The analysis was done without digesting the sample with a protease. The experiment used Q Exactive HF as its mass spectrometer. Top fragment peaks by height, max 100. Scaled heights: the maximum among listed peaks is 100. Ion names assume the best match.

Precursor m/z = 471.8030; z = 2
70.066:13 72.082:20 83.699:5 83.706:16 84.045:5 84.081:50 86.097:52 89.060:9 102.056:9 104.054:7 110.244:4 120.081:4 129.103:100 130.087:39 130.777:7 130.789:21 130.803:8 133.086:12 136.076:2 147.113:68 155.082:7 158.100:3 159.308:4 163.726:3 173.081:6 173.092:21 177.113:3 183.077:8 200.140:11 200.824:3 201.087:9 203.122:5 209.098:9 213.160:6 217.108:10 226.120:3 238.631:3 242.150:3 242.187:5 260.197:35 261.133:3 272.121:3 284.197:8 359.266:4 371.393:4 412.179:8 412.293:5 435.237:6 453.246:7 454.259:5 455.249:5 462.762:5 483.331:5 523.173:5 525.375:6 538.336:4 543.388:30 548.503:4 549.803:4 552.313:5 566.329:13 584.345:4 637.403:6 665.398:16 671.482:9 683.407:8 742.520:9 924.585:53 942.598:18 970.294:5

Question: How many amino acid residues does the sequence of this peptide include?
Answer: It has 9 residues.

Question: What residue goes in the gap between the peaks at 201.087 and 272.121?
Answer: Gap: 71.034 | Match: alanine (A) | Residue mass: 71.037

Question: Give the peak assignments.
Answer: 147.113: y(1) +K, 260.197: y(2) +L, 359.266: y(3) +V, 543.388: y(5) +AL, 671.482: y(6) +K, 742.520: y(7) +A, 201.087: b(2) +EA, 272.121: b(3) +A, 584.345: b(6) +KAL, 683.407: b(7) +V, 129.103: y(1)-H2O, 130.087: y(1)-NH3, 242.187: y(2)-H2O, 183.077: b(2)-H2O, 453.246: b(5)-H2O, 566.329: b(6)-H2O, 665.398: b(7)-H2O, 102.056: a(1), 173.092: a(2), 942.598: parent, 200.140: internal-AK, 213.160: internal-LV, 284.197: internal-ALV, 412.293: internal-KALV, 72.082: imm. V, 84.045: imm. E-H2O, 84.081: imm. K-NH3, 86.097: imm. L/I

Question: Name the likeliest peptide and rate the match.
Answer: EAAKALVLK
How sure: 99%
Next best: none

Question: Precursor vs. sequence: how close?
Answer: The theoretical m/z is 471.8028, which gives an error of +0.5 ppm.

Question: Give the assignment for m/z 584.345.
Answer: At m/z 584.345: b(6), corresponding to the first 6 residues (EAAKAL), charge 1+.

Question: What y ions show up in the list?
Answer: y1, y2, y3, y5, y6 and y7.

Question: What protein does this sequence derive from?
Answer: Signal transducer and activator of transcription 6 (STAT6, P42226), residues 191 to 199.